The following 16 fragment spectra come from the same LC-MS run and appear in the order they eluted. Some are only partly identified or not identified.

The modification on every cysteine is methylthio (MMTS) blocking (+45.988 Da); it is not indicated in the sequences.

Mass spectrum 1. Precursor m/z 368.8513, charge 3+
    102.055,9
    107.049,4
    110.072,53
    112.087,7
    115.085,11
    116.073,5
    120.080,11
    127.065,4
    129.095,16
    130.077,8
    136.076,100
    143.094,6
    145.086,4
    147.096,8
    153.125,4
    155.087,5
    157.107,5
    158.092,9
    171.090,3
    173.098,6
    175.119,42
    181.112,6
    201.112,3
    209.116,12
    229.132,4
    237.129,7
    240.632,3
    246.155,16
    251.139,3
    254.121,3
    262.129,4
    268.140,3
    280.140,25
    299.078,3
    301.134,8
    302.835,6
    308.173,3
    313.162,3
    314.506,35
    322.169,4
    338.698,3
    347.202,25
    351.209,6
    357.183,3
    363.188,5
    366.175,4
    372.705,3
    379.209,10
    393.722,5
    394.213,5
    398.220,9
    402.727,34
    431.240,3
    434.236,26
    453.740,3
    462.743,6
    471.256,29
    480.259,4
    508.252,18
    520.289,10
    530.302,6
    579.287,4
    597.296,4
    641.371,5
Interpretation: AAHVEYSTAR (prob. 99%)
Monoisotopic mass: 1103.5360 Da
Share of listed intensity explained: 54%
Stretches of unproven order: A1-H3
Interpreted peaks:
- 175.12: y1
- 246.16: y2
- 347.20: y3
- 434.24: y4
- 597.30: y5
- 280.14: b3
- 379.21: b4
- 508.25: b5
- 157.11: y1-H2O
- 158.09: y1-NH3
- 229.13: y2-NH3
- 579.29: y5-H2O
- 262.13: b3-H2O
- 115.09: a2
- 480.26: a5
- 308.17: AHV internal
- 366.18: HVE internal
- 102.06: E immonium
- 110.07: H immonium
- 112.09: R-NH3 immonium
- 136.08: Y immonium

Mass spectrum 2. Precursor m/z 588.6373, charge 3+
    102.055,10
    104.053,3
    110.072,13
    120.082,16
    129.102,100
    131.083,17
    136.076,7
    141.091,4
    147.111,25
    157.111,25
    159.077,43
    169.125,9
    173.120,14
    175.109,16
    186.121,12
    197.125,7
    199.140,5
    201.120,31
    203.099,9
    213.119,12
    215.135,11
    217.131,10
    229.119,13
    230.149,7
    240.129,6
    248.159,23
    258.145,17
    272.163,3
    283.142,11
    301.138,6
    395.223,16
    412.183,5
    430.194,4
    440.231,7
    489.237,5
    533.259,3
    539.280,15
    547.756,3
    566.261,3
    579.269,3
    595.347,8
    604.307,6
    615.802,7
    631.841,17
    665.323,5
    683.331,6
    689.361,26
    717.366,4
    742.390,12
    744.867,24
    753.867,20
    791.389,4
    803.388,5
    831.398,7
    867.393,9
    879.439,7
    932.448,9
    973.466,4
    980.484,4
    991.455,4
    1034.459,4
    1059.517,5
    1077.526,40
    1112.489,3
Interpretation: TGVEN[Deamidated]GKPTHFTVFTK (prob. 90%)
Monoisotopic mass: 1762.8890 Da
Share of listed intensity explained: 52%
Stretches of unproven order: T1-G2, G6-K7, P8-T9, H10-F11, T12-V13
Interpreted peaks:
- 147.11: y1
- 248.16: y2
- 395.22: y3
- 595.35: y5
- 440.23: y7++
- 539.28: y9++
- 631.84: y11++
- 689.36: y12++
- 753.87: y13++
- 159.08: b2
- 258.15: b3
- 129.10: y1-H2O
- 744.87: y13-H2O++
- 240.13: b3-H2O
- 131.08: a2
- 230.15: a3
- 102.06: E immonium
- 110.07: H immonium
- 120.08: F immonium

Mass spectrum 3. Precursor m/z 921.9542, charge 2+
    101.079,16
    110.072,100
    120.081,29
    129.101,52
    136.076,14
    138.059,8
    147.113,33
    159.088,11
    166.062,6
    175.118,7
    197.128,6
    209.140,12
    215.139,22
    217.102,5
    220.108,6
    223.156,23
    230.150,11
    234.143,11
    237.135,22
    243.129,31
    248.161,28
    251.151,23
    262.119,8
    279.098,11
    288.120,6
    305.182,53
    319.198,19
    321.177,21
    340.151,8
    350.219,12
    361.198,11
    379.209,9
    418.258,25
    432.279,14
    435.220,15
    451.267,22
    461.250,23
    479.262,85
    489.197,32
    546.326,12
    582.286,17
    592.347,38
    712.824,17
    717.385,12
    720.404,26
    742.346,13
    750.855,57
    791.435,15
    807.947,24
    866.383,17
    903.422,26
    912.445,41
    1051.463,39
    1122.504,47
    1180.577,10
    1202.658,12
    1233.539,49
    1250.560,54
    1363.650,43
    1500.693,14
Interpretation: EIVHIQAGQCGNQIGTK with an M+1 precursor (prob. 99%)
Monoisotopic mass: 1840.8924 Da
Share of listed intensity explained: 74%
Stretches of unproven order: E1-I2, G8-Q9, G11-N12
Interpreted peaks:
- 147.11: y1
- 248.16: y2
- 305.18: y3
- 546.33: y5
- 717.39: y7
- 866.38: y8
- 1051.46: y10
- 1122.50: y11
- 1250.56: y12
- 1363.65: y13
- 1500.69: y14
- 750.86: y14++
- 243.13: b2
- 479.26: b4
- 592.35: b5
- 720.40: b6
- 791.44: b7
- 712.82: b13++
- 129.10: y1-H2O
- 230.15: y2-H2O
- 1233.54: y12-NH3
- 742.35: y14-NH3++
- 461.25: b4-H2O
- 215.14: a2
- 451.27: a4
- 912.45: precursor-H2O++
- 209.14: VH-CO internal
- 223.16: HI-CO internal
- 237.14: VH internal
- 251.15: HI internal
- 350.22: IVH internal
- 379.21: HIQ internal
- 110.07: H immonium

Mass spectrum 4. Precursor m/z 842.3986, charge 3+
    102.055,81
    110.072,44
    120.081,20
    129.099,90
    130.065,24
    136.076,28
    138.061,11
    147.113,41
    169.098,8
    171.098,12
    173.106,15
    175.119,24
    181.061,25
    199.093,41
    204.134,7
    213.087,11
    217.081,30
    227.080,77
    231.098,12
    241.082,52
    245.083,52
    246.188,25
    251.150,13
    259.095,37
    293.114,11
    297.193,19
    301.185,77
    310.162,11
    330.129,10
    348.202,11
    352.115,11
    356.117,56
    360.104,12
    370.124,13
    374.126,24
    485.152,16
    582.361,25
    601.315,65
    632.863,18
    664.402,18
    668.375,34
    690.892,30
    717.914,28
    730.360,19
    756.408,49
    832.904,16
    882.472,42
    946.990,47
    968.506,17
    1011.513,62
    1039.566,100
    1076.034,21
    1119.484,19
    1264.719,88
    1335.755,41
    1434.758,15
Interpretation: EDEEEEDDVVAPKPLVEPEEVK with an M+1 precursor (prob. 98%)
Monoisotopic mass: 2523.1752 Da
Share of listed intensity explained: 46%
Stretches of unproven order: E1-E3, D7-V9, P12-K13, P14-V16, P18-V21
Interpreted peaks:
- 147.11: y1
- 601.32: y5
- 730.36: y6
- 1039.57: y9
- 1264.72: y11
- 632.86: y11++
- 1335.76: y12
- 668.38: y12++
- 717.91: y13++
- 882.47: y16++
- 946.99: y17++
- 1011.51: y18++
- 1076.03: y19++
- 374.13: b3
- 485.15: b4-H2O
- 102.06: a1
- 217.08: a2
- 169.10: AP internal
- 297.19: APK internal
- 330.13: DDV internal
- 360.10: EDD internal
- 664.40: PKPLVE internal

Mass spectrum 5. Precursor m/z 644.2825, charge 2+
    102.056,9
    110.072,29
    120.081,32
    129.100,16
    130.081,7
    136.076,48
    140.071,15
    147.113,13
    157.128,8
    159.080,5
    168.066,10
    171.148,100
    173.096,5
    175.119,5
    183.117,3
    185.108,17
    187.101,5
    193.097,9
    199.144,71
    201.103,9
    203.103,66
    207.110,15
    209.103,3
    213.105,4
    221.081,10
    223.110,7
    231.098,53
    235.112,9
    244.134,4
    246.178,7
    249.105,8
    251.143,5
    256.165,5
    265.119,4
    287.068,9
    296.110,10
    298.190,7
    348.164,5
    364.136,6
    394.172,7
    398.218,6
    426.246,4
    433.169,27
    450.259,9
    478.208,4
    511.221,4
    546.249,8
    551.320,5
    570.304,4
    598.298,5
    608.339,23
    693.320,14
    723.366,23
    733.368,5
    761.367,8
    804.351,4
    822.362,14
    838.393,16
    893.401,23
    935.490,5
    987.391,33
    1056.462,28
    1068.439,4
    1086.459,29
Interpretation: TEYAEFLHCK with an M+1 precursor (prob. 99%)
Monoisotopic mass: 1285.5471 Da
Share of listed intensity explained: 40%
Stretches of unproven order: T1-E2
Interpreted peaks:
- 147.11: y1
- 296.11: y2
- 433.17: y3
- 546.25: y4
- 693.32: y5
- 822.36: y6
- 893.40: y7
- 1056.46: y8
- 231.10: b2
- 804.35: y6-H2O
- 203.10: a2
- 398.22: FLH internal
- 511.22: YAEF internal
- 102.06: E immonium
- 110.07: H immonium
- 120.08: F immonium
- 136.08: Y immonium

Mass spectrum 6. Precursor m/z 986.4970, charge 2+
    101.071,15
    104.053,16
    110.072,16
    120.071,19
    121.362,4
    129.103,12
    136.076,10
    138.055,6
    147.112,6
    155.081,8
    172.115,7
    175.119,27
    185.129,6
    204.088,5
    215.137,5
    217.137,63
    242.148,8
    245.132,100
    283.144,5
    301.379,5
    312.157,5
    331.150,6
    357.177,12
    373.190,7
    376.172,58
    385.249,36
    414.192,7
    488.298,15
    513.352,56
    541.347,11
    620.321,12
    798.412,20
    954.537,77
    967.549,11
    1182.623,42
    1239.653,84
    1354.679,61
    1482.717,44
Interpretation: MIMIQDGPMPTGADKPLR with an M+1 precursor (prob. 99%)
Monoisotopic mass: 1969.9788 Da
Share of listed intensity explained: 74%
Stretches of unproven order: M1-I2, I4-Q5, P8-M9, P10-D14, K15-L17
Interpreted peaks:
- 175.12: y1
- 513.35: y4
- 954.54: y9
- 1182.62: y11
- 1239.65: y12
- 620.32: y12++
- 1354.68: y13
- 798.41: y15++
- 245.13: b2
- 376.17: b3
- 217.14: a2
- 155.08: GP internal
- 242.15: IQ internal
- 357.18: IQD internal
- 373.19: MIQ internal
- 101.07: Q immonium
- 104.05: M immonium

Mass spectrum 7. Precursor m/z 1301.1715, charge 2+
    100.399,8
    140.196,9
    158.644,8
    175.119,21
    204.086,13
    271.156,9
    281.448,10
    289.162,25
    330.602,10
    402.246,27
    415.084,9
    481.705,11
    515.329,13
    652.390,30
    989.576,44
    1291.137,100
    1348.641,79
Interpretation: MVLNEGPEGGQSVYHVHLHILGGR with an M+2 precursor (prob. 60%) / something else (prob. 40%)
Interpreted peaks:
- 175.12: y1
- 289.16: y3
- 402.25: y4
- 515.33: y5
- 652.39: y6

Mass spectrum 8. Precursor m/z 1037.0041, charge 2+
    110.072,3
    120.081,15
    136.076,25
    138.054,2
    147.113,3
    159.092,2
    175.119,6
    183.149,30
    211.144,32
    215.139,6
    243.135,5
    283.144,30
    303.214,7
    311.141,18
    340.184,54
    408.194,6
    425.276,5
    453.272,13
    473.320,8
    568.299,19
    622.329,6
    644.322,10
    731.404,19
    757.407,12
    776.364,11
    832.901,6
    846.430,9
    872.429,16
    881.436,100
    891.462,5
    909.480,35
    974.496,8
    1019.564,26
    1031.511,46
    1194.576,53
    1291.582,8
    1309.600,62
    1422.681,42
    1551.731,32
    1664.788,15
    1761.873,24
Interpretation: FYPLEIDYGQDEEAVRK with an M+1 precursor (prob. 99%)
Monoisotopic mass: 2070.9898 Da
Share of listed intensity explained: 85%
Stretches of unproven order: F1-Y2, A14-V15
Interpreted peaks:
- 147.11: y1
- 303.21: y2
- 473.32: y4
- 731.40: y6
- 846.43: y7
- 974.50: y8
- 1031.51: y9
- 1194.58: y10
- 1309.60: y11
- 1422.68: y12
- 1551.73: y13
- 776.36: y13++
- 832.90: y14++
- 1761.87: y15
- 881.44: y15++
- 311.14: b2
- 408.19: b3
- 1291.58: y11-H2O
- 872.43: y15-H2O++
- 283.14: a2
- 183.15: PL-CO internal
- 211.14: PL internal
- 215.14: LE-CO internal
- 243.14: LE internal
- 340.18: PLE internal
- 453.27: PLEI internal
- 568.30: PLEID internal
- 120.08: F immonium
- 136.08: Y immonium

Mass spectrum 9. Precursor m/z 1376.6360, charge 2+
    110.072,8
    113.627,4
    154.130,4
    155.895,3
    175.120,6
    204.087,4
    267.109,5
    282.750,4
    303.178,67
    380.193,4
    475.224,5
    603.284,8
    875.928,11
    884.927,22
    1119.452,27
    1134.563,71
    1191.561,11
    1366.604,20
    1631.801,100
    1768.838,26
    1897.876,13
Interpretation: FACN[Deamidated]GTVIEHPEYGEVIQLQGDQR with an M+2 precursor (prob. 90%)
Monoisotopic mass: 2749.2476 Da
Share of listed intensity explained: 93%
Stretches of unproven order: F1-N4, G5-I8, P11-L19, G21-D22
Interpreted peaks:
- 175.12: y1
- 303.18: y2
- 475.22: y4
- 603.28: y5
- 1631.80: y14
- 1768.84: y15
- 884.93: y15++
- 1897.88: y16
- 1134.56: y20++
- 1119.45: b10
- 875.93: y15-H2O++
- 1366.60: precursor-H2O++
- 267.11: EH internal
- 380.19: IEH internal
- 110.07: H immonium

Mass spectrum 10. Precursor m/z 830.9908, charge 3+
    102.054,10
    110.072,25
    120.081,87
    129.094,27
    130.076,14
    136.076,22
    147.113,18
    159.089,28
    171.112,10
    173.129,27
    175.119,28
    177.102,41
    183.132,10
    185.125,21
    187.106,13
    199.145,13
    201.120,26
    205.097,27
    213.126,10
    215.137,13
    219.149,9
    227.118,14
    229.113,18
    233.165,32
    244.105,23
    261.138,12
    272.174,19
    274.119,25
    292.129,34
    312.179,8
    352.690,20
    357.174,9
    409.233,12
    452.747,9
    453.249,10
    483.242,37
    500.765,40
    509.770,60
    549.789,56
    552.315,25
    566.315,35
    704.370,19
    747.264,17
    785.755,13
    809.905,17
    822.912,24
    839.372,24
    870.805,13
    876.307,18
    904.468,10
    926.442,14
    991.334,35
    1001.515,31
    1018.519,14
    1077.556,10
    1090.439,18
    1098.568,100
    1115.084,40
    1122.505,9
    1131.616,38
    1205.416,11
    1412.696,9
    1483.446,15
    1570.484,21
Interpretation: GFSLDQTGLSCEDVDECDGNHR with an M+2 precursor (prob. 99%)
Monoisotopic mass: 2487.9399 Da
Share of listed intensity explained: 32%
Stretches of unproven order: G1-F2, L4-T7, G8-L9, C11-E12, D13-V14, C17-D18, G19-N20
Interpreted peaks:
- 175.12: y1
- 312.18: y2
- 483.24: y4
- 747.26: y6
- 876.31: y7
- 991.33: y8
- 1205.42: y10
- 1483.45: y12
- 1570.48: y13
- 785.76: y13++
- 870.81: y15++
- 205.10: b2
- 292.13: b3
- 274.12: b3-H2O
- 177.10: a2
- 357.17: LDQ internal
- 102.05: E immonium
- 110.07: H immonium
- 120.08: F immonium

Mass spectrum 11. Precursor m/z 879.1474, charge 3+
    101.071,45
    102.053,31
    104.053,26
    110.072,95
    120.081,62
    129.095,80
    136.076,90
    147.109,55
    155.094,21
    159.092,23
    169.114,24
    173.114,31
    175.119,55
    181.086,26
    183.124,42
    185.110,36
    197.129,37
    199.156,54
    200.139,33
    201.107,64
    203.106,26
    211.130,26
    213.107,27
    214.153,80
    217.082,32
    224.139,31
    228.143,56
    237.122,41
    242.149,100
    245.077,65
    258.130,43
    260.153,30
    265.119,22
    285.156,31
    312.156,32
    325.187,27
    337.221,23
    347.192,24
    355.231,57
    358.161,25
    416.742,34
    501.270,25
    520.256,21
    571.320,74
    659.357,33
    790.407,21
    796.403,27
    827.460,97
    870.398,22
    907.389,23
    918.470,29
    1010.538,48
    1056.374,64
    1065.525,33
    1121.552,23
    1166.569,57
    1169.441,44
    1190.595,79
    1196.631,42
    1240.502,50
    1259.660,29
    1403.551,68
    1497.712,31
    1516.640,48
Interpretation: RDTDLILPINSSLSVTLHQDQLR with an M+1 precursor (prob. 75%) / something else (prob. 25%)
Interpreted peaks:
- 175.12: y1
- 659.36: y5
- 796.40: y6
- 1010.54: y8
- 1196.63: y10
- 827.46: b7
- 790.41: y14-H2O++
- 101.07: Q immonium
- 110.07: H immonium

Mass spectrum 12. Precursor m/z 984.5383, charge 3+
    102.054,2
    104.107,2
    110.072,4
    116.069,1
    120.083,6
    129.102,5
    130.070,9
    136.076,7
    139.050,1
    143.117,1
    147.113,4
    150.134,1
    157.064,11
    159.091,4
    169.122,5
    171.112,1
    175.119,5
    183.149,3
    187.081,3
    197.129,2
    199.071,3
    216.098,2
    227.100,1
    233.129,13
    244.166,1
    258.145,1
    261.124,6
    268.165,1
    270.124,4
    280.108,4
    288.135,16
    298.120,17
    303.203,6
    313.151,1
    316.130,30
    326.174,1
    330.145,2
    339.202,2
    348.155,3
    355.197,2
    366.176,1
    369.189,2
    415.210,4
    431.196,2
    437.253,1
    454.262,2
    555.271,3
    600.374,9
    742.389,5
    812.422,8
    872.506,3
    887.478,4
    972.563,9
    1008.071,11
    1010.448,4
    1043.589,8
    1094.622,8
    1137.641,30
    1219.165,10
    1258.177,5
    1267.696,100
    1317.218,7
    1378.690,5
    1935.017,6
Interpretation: EWVPYSTAASLYIRPTLIGTEPSLGVK with an M+3 precursor (prob. 90%)
Monoisotopic mass: 2947.5695 Da
Share of listed intensity explained: 71%
Stretches of unproven order: E1-W2, S6-T7, S10-L11, Y12-I18, G19-E21, P22-L24, G25-V26
Interpreted peaks:
- 147.11: y1
- 303.20: y3
- 600.37: y6
- 887.48: y9
- 872.51: y16++
- 972.56: y18++
- 1008.07: y19++
- 1043.59: y20++
- 1137.64: y22++
- 1219.17: y23++
- 1267.70: y24++
- 1317.22: y25++
- 316.13: b2
- 129.10: y1-H2O
- 298.12: b2-H2O
- 102.05: a1
- 288.14: a2
- 143.12: IG-CO internal
- 171.11: IG internal
- 197.13: VP internal
- 227.10: EP internal
- 233.13: PY-CO internal
- 258.15: SLG internal
- 261.12: PY internal
- 330.15: PYS-H2O internal
- 348.16: PYS internal
- 355.20: PSLG internal
- 136.08: Y immonium
- 159.09: W immonium

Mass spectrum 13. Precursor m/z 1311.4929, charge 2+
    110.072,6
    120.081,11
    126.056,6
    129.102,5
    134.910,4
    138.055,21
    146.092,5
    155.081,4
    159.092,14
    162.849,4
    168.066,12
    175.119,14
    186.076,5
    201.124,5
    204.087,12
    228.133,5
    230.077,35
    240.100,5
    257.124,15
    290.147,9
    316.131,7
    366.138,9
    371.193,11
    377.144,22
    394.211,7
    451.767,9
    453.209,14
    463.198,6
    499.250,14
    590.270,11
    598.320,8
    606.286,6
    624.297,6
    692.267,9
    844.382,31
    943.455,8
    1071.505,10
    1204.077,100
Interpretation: DNFWEMGDTGPCGPCSEIHYDR with an M+1 precursor (prob. 90%)
Monoisotopic mass: 2619.9586 Da
Share of listed intensity explained: 31%
Stretches of unproven order: D1-N2, W4-E5, M6-I18
Interpreted peaks:
- 175.12: y1
- 290.15: y2
- 453.21: y3
- 590.27: y4
- 230.08: b2
- 377.14: b3
- 692.27: b5
- 463.20: FWE internal
- 110.07: H immonium
- 120.08: F immonium
- 159.09: W immonium

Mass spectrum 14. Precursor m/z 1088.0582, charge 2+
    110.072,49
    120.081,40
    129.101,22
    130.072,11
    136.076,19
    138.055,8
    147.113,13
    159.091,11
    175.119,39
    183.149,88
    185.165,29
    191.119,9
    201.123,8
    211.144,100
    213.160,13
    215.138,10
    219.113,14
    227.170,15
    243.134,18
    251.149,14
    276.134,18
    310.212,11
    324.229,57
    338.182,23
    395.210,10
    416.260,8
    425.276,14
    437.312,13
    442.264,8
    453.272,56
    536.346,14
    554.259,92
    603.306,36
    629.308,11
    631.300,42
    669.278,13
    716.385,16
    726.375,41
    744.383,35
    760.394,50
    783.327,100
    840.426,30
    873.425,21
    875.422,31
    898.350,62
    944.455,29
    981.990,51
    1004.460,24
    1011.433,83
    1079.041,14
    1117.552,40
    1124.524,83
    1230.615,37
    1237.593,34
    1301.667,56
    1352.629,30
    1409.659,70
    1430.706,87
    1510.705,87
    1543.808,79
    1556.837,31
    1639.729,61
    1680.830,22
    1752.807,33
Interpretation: LVPLLETGDIIIDGGN[Deamidated]SEYR (prob. 98%)
Monoisotopic mass: 2174.1107 Da
Share of listed intensity explained: 56%
Stretches of unproven order: L1-V2, S17-E18
Interpreted peaks:
- 175.12: y1
- 338.18: y2
- 554.26: y4
- 669.28: y5
- 783.33: y7
- 898.35: y8
- 1011.43: y9
- 1124.52: y10
- 1237.59: y11
- 1352.63: y12
- 1409.66: y13
- 1510.71: y14
- 1639.73: y15
- 1752.81: y16
- 981.99: y18++
- 213.16: b2
- 310.21: b3
- 185.17: a2
- 1079.04: precursor-H2O++
- 183.15: PL-CO internal
- 211.14: PL internal
- 215.14: LE-CO internal
- 243.13: LE internal
- 324.23: PLL internal
- 453.27: PLLE internal
- 136.08: Y immonium

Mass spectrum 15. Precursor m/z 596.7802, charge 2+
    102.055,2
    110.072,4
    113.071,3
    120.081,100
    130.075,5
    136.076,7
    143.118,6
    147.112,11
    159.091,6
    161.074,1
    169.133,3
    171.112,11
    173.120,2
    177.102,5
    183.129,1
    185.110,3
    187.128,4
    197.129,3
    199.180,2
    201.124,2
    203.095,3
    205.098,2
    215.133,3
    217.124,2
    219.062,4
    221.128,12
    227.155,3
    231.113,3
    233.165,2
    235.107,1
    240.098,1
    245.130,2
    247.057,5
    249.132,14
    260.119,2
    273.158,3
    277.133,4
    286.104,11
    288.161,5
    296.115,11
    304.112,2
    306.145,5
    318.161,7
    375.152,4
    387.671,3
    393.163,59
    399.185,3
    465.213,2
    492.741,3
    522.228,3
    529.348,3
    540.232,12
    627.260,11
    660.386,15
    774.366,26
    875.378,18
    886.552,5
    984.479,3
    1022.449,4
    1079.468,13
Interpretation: LGFTFSFPCK (prob. 99%)
Monoisotopic mass: 1191.5457 Da
Share of listed intensity explained: 61%
Stretches of unproven order: none
Interpreted peaks:
- 147.11: y1
- 296.12: y2
- 393.16: y3
- 540.23: y4
- 627.26: y5
- 387.67: y6++
- 875.38: y7
- 1022.45: y8
- 1079.47: y9
- 171.11: b2
- 375.15: y3-H2O
- 143.12: a2
- 177.10: GF-CO internal
- 205.10: GF internal
- 219.06: PC-CO internal
- 235.11: FS internal
- 245.13: FP internal
- 247.06: PC internal
- 306.15: GFT internal
- 120.08: F immonium

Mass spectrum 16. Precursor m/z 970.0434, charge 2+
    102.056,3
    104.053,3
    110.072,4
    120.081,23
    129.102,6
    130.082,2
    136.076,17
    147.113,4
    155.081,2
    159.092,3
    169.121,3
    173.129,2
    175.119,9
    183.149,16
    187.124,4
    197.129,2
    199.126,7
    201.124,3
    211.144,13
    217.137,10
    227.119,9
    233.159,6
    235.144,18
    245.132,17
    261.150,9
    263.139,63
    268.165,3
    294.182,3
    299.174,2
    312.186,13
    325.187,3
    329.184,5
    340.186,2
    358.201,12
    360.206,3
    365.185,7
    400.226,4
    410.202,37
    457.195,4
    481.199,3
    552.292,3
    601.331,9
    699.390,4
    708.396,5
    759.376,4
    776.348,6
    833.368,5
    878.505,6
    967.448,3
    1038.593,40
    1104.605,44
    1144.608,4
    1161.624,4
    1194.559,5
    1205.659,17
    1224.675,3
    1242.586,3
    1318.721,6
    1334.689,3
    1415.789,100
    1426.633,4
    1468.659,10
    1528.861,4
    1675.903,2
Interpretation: VYFLPITPEYVTQVIR with an M+1 precursor (prob. 99%)
Monoisotopic mass: 1937.0662 Da
Share of listed intensity explained: 63%
Stretches of unproven order: V1-Y2, P8-E9, Y10-I15
Interpreted peaks:
- 175.12: y1
- 878.51: y7
- 1104.61: y9
- 1205.66: y10
- 1318.72: y11
- 1415.79: y12
- 708.40: y12++
- 1528.86: y13
- 263.14: b2
- 410.20: b3
- 699.39: y12-H2O++
- 245.13: b2-H2O
- 235.14: a2
- 173.13: VT-CO internal
- 183.15: LP-CO internal
- 201.12: VT internal
- 211.14: LP internal
- 329.18: VTQ internal
- 102.06: E immonium
- 120.08: F immonium
- 136.08: Y immonium

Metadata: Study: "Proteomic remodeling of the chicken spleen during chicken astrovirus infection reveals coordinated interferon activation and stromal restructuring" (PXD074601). This one is from Gallus gallus. The study asks how chicken astrovirus infection, linked to white chick syndrome, changes the spleen proteome. Twenty-one-day-old specific-pathogen-free White Leghorn chickens were orally infected with the virus or given PBS, and spleens taken 4 days later were compared by label-free quantitative proteomics and integrated with earlier RNA-seq data. Recorded for this sample: strain: specific-pathogen-free White Leghorn; material: spleen; time: 4 days post-infection. The proteins had been digested by trypsin. Instrument: Q Exactive.